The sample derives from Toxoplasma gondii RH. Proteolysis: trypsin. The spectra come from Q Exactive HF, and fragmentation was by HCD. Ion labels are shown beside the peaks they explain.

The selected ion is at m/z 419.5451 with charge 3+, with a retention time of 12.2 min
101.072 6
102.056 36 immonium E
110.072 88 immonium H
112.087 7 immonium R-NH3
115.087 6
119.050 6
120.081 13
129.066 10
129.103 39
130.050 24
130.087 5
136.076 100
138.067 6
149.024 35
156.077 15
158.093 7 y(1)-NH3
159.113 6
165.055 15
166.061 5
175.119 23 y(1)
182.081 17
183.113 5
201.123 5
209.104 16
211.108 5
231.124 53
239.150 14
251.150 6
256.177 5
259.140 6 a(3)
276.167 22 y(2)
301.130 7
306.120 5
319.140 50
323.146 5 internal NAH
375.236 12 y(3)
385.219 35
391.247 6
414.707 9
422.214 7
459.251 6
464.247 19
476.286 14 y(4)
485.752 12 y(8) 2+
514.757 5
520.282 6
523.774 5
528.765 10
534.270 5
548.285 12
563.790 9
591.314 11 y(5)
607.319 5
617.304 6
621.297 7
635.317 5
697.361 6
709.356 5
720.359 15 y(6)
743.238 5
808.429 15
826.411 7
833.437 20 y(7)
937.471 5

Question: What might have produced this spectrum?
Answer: TNAHLEDTVTR
ID confidence: almost certain